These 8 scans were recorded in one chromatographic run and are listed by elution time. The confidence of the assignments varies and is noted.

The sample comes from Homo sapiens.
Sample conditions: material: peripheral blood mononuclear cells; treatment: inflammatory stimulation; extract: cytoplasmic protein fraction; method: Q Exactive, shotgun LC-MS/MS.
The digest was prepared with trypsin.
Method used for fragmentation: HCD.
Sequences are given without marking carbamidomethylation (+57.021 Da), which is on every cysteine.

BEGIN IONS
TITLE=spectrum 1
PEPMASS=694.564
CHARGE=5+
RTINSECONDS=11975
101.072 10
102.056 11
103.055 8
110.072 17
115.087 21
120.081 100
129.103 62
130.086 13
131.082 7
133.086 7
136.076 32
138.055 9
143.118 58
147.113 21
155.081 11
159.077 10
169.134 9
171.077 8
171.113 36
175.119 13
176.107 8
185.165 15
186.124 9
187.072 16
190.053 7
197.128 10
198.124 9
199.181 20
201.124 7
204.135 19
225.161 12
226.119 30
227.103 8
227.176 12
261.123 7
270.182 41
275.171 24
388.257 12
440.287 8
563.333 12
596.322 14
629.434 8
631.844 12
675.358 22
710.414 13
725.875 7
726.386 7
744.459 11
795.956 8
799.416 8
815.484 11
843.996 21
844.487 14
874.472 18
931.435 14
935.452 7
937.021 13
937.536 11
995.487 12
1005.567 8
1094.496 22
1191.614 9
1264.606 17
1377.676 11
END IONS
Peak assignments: 147.113 [y1 +K], 204.135 [y2 +G], 275.171 [y3 +A], 388.257 [y4 +L], 629.434 [y6 +KL], 744.459 [y7 +D], 1005.567 [y9 +NF], 596.322 [y11²⁺ +GE], 631.844 [y12²⁺ +A], 675.358 [y13²⁺ +S], 725.875 [y14²⁺ +T], 799.416 [y15²⁺ +F], 171.113 [b2 +GL], 270.182 [b3 +V], 440.287 [b5 +LG], 129.103 [y1-H2O], 130.086 [y1-NH3], 186.124 [y2-H2O], 143.118 [a2], 131.082 [internal SA-CO], 159.077 [internal SA], 169.134 [internal VP-CO], 187.072 [internal GE], 197.128 [internal VP], 198.124 [internal PQ-CO], 199.181 [internal LL-CO], 226.119 [internal PQ], 227.176 [internal LL], 101.072 [Q immonium], 102.056 [E immonium], 120.081 [F immonium], 136.076 [Y immonium]
Ranked matches: {"GLVLGIYSKEKEDDVPQFTSAGENFDKLLAGK": "90%"}
Molecular formula: C156H246N38O51; Backbone bonds with an ion: 15 of 31

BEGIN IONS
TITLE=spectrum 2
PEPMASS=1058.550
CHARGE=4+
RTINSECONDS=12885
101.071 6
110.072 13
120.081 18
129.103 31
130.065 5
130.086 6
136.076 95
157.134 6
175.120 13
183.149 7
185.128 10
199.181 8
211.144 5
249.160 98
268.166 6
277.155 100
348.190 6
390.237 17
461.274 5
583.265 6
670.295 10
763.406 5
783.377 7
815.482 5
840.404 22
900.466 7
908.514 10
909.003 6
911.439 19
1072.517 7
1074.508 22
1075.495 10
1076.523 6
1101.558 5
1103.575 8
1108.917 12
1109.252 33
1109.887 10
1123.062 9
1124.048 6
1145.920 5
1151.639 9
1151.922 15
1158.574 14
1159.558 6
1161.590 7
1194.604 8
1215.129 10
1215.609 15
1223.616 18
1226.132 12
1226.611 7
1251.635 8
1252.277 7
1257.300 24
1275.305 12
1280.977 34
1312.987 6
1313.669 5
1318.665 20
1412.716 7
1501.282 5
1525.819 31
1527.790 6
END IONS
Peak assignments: 175.120 [y1 +R], 583.265 [y4 +TCF], 670.295 [y5 +S], 783.377 [y6 +L], 840.404 [y7 +G], 911.439 [y8 +A], 1074.508 [y9 +Y], 1412.716 [y12 +PIK], 1525.819 [y13 +L], 763.406 [y13²⁺], 1161.590 [y19²⁺], 1226.132 [y20²⁺ +E], 1108.917 [y28³⁺], 1194.604 [y30³⁺ +EQ], 1223.616 [y31³⁺ +S], 1257.300 [y32³⁺ +T], 1280.977 [y33³⁺ +A], 1318.665 [y34³⁺ +I], 277.155 [b2 +YL], 390.237 [b3 +I], 461.274 [b4 +A], 249.160 [a2], 157.134 [internal IA-CO], 183.149 [internal PI-CO], 185.128 [internal IA], 211.144 [internal PI], 101.071 [Q immonium], 110.072 [H immonium], 120.081 [F immonium], 136.076 [Y immonium], 1109.252 [y28³⁺ iso1]
Ranked matches: {"YLIATSEQPIAALHRDEWLRPEDLPIKYAGLSTCFR via the M+1 peak": "85%"}
Molecular formula: C192H297N51O55S; Backbone bonds with an ion: 17 of 35

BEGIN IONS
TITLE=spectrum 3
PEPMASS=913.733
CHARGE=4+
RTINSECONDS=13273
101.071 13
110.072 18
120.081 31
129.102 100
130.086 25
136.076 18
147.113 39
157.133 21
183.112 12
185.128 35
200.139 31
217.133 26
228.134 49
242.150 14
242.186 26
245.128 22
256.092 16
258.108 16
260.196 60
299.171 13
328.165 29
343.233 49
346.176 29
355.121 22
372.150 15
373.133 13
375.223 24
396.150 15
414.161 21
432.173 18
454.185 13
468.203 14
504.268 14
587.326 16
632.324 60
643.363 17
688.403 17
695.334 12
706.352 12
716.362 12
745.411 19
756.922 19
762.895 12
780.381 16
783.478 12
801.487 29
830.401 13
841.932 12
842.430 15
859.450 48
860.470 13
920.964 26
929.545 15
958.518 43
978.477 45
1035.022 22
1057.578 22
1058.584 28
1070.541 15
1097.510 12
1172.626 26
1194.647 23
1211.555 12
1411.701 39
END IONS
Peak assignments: 147.113 [y1 +K], 260.196 [y2 +L], 375.223 [y3 +D], 504.268 [y4 +E], 632.324 [y6 +GA], 745.411 [y7 +I], 859.450 [y8 +N], 958.518 [y9 +V], 1057.578 [y10 +V], 1194.647 [y11 +H], 1411.701 [y13 +GC], 706.352 [y13²⁺], 762.895 [y14²⁺ +I], 841.932 [y16²⁺ +SA], 920.964 [y18²⁺ +SA], 978.477 [y19²⁺ +N[Deamidated]], 1035.022 [y20²⁺ +L], 1070.541 [y21²⁺ +A], 242.186 [b2 +KL], 343.233 [b3 +T], 688.403 [b6 +PFT], 801.487 [b7 +I], 929.545 [b8 +Q], 1058.584 [b9 +E], 1172.626 [b10 +N], 643.363 [b11²⁺ +L], 756.922 [b13²⁺ +NL], 129.102 [y1-H2O], 130.086 [y1-NH3], 842.430 [y8-NH3], 783.478 [b7-H2O], 157.133 [internal LA-CO], 185.128 [internal LA], 200.139 [internal NL-CO], 217.133 [internal PF-CO], 228.134 [internal NL], 242.150 [internal IQ], 245.128 [internal PF], 258.108 [internal QE], 299.171 [internal NLA], 328.165 [internal TPF-H2O], 346.176 [internal TPF], 355.121 [internal GCH], 372.150 [internal QEN], 373.133 [internal GAED], 454.185 [internal GCHV], 468.203 [internal IGCH], 716.362 [internal PFTIQE], 101.071 [Q immonium], 110.072 [H immonium], 120.081 [F immonium]
Ranked matches: {"KLTPFTIQENLNLALN[Deamidated]SASAIGCHVVNIGAEDLK": "99%"}
Molecular formula: C160H263N43O52S; Backbone bonds with an ion: 25 of 33

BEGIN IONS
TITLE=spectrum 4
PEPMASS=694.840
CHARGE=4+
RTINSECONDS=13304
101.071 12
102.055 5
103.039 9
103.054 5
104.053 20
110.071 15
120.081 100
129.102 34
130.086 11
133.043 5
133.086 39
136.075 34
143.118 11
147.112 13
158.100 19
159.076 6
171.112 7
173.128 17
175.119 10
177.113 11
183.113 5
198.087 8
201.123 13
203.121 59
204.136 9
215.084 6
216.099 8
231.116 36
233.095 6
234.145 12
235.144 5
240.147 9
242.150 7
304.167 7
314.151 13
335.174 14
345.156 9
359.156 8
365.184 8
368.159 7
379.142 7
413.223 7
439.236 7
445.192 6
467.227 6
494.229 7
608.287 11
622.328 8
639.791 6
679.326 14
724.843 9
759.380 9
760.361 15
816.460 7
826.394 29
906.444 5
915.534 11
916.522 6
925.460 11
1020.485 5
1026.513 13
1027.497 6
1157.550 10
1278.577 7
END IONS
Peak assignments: 147.112 [y1 +K], 234.145 [y2 +S], 365.184 [y3 +M], 494.229 [y4 +E], 759.380 [y6 +HK], 906.444 [y7 +F], 1020.485 [y8 +N], 1278.577 [y10 +EE], 639.791 [y10²⁺], 724.843 [y12²⁺ +GL], 760.361 [y13²⁺ +A], 304.167 [b3 +VGF], 467.227 [b4 +Y], 130.086 [y1-NH3], 129.102 [a2], 439.236 [a4], 242.150 [internal IAG], 368.159 [internal GFY], 101.071 [Q immonium], 102.055 [E immonium], 104.053 [M immonium], 110.071 [H immonium], 120.081 [F immonium], 136.075 [Y immonium]
Ranked matches: {"VGFYVNTFQSIAGLEENFHKEMSK via the M+1 peak": "60%", "VGFYVN[Deamidated]TFQSIAGLEENFHKEMSK": "20%", "VGFYVNTFQ[Deamidated]SIAGLEENFHKEMSK": "10%"}

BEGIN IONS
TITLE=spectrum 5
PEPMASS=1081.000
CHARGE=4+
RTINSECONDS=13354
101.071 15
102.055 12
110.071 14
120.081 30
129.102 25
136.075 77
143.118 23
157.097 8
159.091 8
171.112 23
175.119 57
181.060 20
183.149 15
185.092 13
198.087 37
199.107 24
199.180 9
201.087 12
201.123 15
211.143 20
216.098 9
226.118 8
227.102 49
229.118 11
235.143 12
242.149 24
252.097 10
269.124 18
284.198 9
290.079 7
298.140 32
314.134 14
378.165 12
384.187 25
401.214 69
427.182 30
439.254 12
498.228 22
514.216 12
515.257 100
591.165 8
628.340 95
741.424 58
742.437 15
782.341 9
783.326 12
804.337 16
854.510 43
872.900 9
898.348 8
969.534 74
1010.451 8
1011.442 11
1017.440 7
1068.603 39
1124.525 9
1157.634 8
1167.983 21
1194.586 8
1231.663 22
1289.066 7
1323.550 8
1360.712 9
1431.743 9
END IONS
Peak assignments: 175.119 [y1 +R], 401.214 [y3 +PE], 515.257 [y4 +N], 628.340 [y5 +L], 741.424 [y6 +L], 854.510 [y7 +L], 969.534 [y8 +D], 1068.603 [y9 +V], 1231.663 [y10 +Y], 1360.712 [y11 +E], 1431.743 [y12 +A], 171.112 [b2 +AV], 284.198 [b3 +L], 1194.586 [b10], 872.900 [b15²⁺], 1017.440 [b17²⁺ +CE], 1167.983 [b20²⁺ +ADD], 384.187 [y3-NH3], 498.228 [y4-NH3], 1323.550 [b23-NH3²⁺], 143.118 [a2], 157.097 [internal SP-CO], 185.092 [internal SP], 198.087 [internal QS-H2O], 199.107 [internal PE-CO], 201.087 [internal EA], 201.123 [internal DI-CO], 216.098 [internal QS], 227.102 [internal PE], 229.118 [internal DI], 242.149 [internal LQ], 290.079 [internal CE], 298.140 [internal PEA], 314.134 [internal SPE], 378.165 [internal YVD], 427.182 [internal PEAE], 101.071 [Q immonium], 102.055 [E immonium], 110.071 [H immonium], 120.081 [F immonium], 136.075 [Y immonium], 159.091 [W immonium]
Ranked matches: {"AVLQWTKHDDSSDNFCEADDIQSPEAEYVDLLLNPER via the M+1 peak": "90%"}
Molecular formula: C186H279N49O68S; Backbone bonds with an ion: 17 of 36

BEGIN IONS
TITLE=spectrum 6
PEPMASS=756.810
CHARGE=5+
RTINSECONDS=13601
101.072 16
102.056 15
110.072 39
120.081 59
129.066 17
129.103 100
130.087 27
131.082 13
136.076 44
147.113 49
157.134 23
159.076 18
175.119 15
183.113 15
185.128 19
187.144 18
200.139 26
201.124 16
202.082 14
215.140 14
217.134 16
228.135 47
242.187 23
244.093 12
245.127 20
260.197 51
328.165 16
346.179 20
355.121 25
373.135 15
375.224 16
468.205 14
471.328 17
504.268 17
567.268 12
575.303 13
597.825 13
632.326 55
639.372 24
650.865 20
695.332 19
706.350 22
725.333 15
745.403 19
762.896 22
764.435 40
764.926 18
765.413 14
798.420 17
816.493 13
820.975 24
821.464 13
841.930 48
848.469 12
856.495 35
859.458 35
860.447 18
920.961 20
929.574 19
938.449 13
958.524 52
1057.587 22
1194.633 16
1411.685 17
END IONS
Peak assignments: 147.113 [y1 +K], 260.197 [y2 +L], 375.224 [y3 +D], 504.268 [y4 +E], 575.303 [y5 +A], 632.326 [y6 +G], 745.403 [y7 +I], 859.458 [y8 +N], 958.524 [y9 +V], 1057.587 [y10 +V], 1194.633 [y11 +H], 597.825 [y11²⁺], 1411.685 [y13 +GC], 706.350 [y13²⁺], 762.896 [y14²⁺ +I], 798.420 [y15²⁺ +A], 841.930 [y16²⁺ +S], 920.961 [y18²⁺ +SA], 129.103 [b2²⁺ +KK], 471.328 [b4 +LT], 816.493 [b7 +PFT], 929.574 [b8 +I], 650.865 [b11²⁺ +QEN], 764.435 [b13²⁺ +LN], 820.975 [b14²⁺ +L], 856.495 [b15²⁺ +A], 130.087 [y1-NH3], 242.187 [y2-H2O], 129.066 [internal GA], 131.082 [internal SA-CO], 157.134 [internal LA-CO], 159.076 [internal SA], 185.128 [internal LA], 187.144 [internal LT-CO], 200.139 [internal NL-CO], 202.082 [internal NS], 215.140 [internal LT], 217.134 [internal PF-CO], 228.135 [internal NL], 244.093 [internal EN], 245.127 [internal PF], 328.165 [internal TPF-H2O], 346.179 [internal TPF], 373.135 [internal GAED], 468.205 [internal IGCH], 101.072 [Q immonium], 102.056 [E immonium], 110.072 [H immonium], 120.081 [F immonium]
Ranked matches: {"KKLTPFTIQENLNLALNSASAIGCHVVNIGAEDLK via the M+1 peak": "85%"}
Molecular formula: C166H276N46O52S; Backbone bonds with an ion: 24 of 34

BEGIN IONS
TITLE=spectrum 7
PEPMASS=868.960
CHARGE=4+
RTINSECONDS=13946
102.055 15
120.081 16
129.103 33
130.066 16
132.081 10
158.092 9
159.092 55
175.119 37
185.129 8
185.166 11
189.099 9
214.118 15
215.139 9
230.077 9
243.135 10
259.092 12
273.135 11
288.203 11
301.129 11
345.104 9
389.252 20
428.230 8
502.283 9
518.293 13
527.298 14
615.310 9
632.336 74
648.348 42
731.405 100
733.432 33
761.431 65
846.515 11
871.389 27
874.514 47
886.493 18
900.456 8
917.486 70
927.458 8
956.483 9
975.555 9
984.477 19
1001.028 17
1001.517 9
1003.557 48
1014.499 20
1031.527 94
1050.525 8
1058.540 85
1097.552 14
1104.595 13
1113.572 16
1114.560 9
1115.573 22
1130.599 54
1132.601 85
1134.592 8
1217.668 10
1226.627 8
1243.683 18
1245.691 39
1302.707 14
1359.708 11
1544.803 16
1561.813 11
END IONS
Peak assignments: 175.119 [y1 +R], 288.203 [y2 +L], 389.252 [y3 +T], 518.293 [y4 +E], 632.336 [y5 +N], 731.405 [y6 +V], 917.486 [y7 +W], 1031.527 [y8 +N], 1130.599 [y9 +V], 1243.683 [y10 +I], 648.348 [b5], 761.431 [b6 +I], 874.514 [b7 +L], 1003.557 [b8 +E], 502.283 [b8²⁺], 1132.601 [b9 +E], 1245.691 [b10 +I], 1302.707 [b11 +G], 1544.803 [b14 +GGQ], 886.493 [b16²⁺ +KV], 1001.028 [b18²⁺ +ND], 1058.540 [b19²⁺ +D], 158.092 [y1-NH3], 615.310 [y5-NH3], 1014.499 [y8-NH3], 1113.572 [y9-NH3], 1226.627 [y22-NH3²⁺], 1115.573 [b9-NH3], 733.432 [a6], 846.515 [a7], 214.118 [internal VN], 215.139 [internal TL], 230.077 [internal ND], 243.135 [internal LE], 259.092 [internal EE], 273.135 [internal NW-CO], 301.129 [internal NW], 345.104 [internal NDD], 102.055 [E immonium], 159.092 [W immonium]
Ranked matches: {"RYTLNILEEIGGGQKVNDDIIVNWVNETLR via the M+1 peak": "80%", "RYTLNILEEIGGGQKVN[Deamidated]DDIIVNWVNETLR": "10%"}
Either deamidation, or the instrument picked a heavier isotope.

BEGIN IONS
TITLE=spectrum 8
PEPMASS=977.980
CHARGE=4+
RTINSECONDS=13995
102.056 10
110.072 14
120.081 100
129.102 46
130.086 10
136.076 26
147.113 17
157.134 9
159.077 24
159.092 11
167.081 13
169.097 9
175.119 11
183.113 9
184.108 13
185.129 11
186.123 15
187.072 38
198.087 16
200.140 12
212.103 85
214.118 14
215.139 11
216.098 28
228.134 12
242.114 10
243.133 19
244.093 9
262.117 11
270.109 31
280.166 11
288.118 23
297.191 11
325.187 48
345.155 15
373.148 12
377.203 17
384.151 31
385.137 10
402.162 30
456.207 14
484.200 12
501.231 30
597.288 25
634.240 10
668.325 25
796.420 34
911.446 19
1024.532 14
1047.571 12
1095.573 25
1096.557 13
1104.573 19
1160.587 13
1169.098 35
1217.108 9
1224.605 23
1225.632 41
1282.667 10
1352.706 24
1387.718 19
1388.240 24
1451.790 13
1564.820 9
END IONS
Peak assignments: 147.113 [y1 +K], 377.203 [y3 +TE], 597.288 [y5 +GY], 668.325 [y6 +A], 796.420 [y7 +K], 911.446 [y8 +D], 1024.532 [y9 +I], 1095.573 [y10 +A], 1224.605 [y11 +E], 1352.706 [y12 +K], 1104.573 [y20²⁺], 1169.098 [y21²⁺ +E], 1225.632 [y22²⁺ +L], 1387.718 [y25²⁺ +PNI], 187.072 [b2 +DA], 288.118 [b3 +T], 402.162 [b4 +N], 501.231 [b5 +V], 129.102 [y1-H2O], 130.086 [y1-NH3], 1160.587 [y21-NH3²⁺], 270.109 [b3-H2O], 384.151 [b4-H2O], 385.137 [b4-NH3], 484.200 [b5-NH3], 159.077 [a2], 157.134 [internal AL-CO], 169.097 [internal AP], 184.108 [internal PN-CO], 185.129 [internal AL], 186.123 [internal NV-CO], 198.087 [internal TN-H2O], 200.140 [internal KA], 212.103 [internal PN], 214.118 [internal NV], 215.139 [internal LE-CO], 216.098 [internal TN], 228.134 [internal NI], 243.133 [internal LE], 244.093 [internal EN], 262.117 [internal GGF], 325.187 [internal PNI], 102.056 [E immonium], 120.081 [F immonium], 136.076 [Y immonium]
Ranked matches: {"DATNVGDEGGFAPNILENSEALELVKEAIDKAGYTEK via the M+1 peak": "50%", "DATNVGDEGGFAPN[Deamidated]ILENSEALELVKEAIDKAGYTEK": "35%"}
Either deamidation, or the instrument picked a heavier isotope.